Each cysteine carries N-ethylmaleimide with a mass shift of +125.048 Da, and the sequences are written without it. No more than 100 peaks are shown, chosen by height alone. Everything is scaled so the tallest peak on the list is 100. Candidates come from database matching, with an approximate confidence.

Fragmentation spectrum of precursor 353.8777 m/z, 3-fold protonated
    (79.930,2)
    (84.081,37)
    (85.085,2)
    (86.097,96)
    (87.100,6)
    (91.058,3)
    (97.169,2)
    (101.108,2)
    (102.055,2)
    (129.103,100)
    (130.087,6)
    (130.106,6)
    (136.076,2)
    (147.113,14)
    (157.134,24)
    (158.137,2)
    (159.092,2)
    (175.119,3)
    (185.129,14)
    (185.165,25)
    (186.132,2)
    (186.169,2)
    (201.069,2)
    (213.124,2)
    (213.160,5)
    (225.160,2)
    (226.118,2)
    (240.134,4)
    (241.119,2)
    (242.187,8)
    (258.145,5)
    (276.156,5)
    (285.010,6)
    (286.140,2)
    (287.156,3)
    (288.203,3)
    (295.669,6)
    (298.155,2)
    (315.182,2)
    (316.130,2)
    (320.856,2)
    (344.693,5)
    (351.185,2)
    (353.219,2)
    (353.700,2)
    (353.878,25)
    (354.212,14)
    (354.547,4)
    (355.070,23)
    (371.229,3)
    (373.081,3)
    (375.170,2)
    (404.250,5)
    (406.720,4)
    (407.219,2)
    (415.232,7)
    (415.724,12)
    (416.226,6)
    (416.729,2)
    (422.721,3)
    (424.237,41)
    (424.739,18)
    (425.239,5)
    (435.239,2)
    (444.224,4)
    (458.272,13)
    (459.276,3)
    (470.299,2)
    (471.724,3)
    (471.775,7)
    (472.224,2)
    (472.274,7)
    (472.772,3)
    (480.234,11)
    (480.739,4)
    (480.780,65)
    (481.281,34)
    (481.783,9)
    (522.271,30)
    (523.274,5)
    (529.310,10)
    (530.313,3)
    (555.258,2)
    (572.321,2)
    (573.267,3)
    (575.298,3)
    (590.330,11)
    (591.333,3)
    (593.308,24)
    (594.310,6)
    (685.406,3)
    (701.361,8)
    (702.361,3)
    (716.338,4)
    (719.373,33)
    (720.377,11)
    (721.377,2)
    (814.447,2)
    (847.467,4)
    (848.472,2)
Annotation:
* 147.113 = y1
* 276.156 = y2
* 404.250 = y3
* 590.330 = y4
* 295.669 = y4^2+
* 719.373 = y5
* 847.467 = y6
* 424.237 = y6^2+
* 480.780 = y7^2+
* 320.856 = y7^3+
* 213.160 = b2
* 470.299 = b4
* 129.103 = y1-18
* 130.087 = y1-17
* 258.145 = y2-18
* 572.321 = y4-18
* 287.156 = y4-17^2+
* 701.361 = y5-18
* 351.185 = y5-18^2+
* 415.232 = y6-18^2+
* 415.724 = y6-17^2+
* 471.775 = y7-18^2+
* 185.165 = a2
* 353.878 = prec^3+
* 530.313 = prec^2+
* 242.187 = int(LK)
* 315.182 = int(WK)
* 316.130 = int(EW)
* 353.219 = int(LKE-18)
* 371.229 = int(LKE)
* 444.224 = int(KEW)
* 573.267 = int(EWKE)
* 84.081 = immonium K-17
* 86.097 = immonium L/I
* 101.108 = immonium K
* 102.055 = immonium E
* 159.092 = immonium W
* 85.085 = immonium K-17 isotope
* 87.100 = immonium L/I isotope
* 130.106 = y1-18 isotope
* 186.169 = a2 isotope
* 354.212 = prec^3+ isotope
* 354.547 = prec^3+ 2nd isotope
* 416.226 = y6-17^2+ isotope
* 416.729 = y6-17^2+ 2nd isotope
* 424.739 = y6^2+ isotope
* 425.239 = y6^2+ 2nd isotope
* 472.274 = y7-18^2+ isotope
* 472.772 = y7-18^2+ 2nd isotope
* 481.281 = y7^2+ isotope
* 481.783 = y7^2+ 2nd isotope
* 591.333 = y4 isotope
* 702.361 = y5-18 isotope
* 720.377 = y5 isotope
* 721.377 = y5 2nd isotope
* 848.472 = y6 isotope
What it could be: {"VLKEWKEK": "99%"}
Monoisotopic mass: 1058.6124 Da | Precursor mass error: -1.1 ppm | Bonds covered: 7 of 7 | Protein match: Adenylyl cyclase-associated protein (capt, Q9VPX6) | Taxon: Drosophila melanogaster | Observed mass: 1058.611 Da | Order taken from the database: none

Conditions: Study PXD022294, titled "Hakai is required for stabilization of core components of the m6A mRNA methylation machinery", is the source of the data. Taxonomy: Drosophila melanogaster. Sample details: strain: S2R+; material: cells; genotype: control knockdown (lacZ dsRNA). Cleavage enzyme: trypsin. Setup: Q Exactive Plus, HCD.